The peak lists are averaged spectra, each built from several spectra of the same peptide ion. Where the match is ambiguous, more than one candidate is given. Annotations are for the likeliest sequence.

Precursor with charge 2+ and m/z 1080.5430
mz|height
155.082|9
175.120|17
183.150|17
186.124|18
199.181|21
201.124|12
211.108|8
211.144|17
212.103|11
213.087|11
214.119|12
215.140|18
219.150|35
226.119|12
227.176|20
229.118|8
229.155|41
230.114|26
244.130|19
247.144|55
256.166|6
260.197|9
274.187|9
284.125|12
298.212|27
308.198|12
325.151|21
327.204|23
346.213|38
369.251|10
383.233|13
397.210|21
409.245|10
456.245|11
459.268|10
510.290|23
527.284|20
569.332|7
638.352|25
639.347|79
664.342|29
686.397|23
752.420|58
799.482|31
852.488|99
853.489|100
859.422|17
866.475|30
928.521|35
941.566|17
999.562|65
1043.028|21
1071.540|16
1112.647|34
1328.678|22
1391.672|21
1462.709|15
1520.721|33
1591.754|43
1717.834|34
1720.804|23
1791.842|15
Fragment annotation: 175.12 [y1], 199.18 [a2], 214.12 [AAA internal], 227.18 [b2], 256.17 [IAA internal], 274.19 [y2], 298.21 [b3], 327.20 [IAAA internal], 369.25 [b4], 459.27 [y4], 569.33 [b6], 686.40 [y6], 799.48 [y7], 928.52 [y8], 999.56 [y9], 1071.54 [precursor-18^2], 1112.65 [y10], 1520.72 [y11], 1591.75 [y12], 1720.80 [y13], 1791.84 [y14]
Best match: LIAAAEAC(+305.07)IAELNLNAVR - high, 99%
PTMs: glutathionylation on C8 | Calculated monoisotopic mass: 2159.0715 Da | Share of listed intensity explained: 31% | Source protein: 5'-methylthioadenosine/S-adenosylhomocysteine nucleosidase (mtnN, P0AF12) | Residues: 125-142 | Protein's organism: Escherichia coli

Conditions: Sample from Escherichia coli. These are HCD spectra.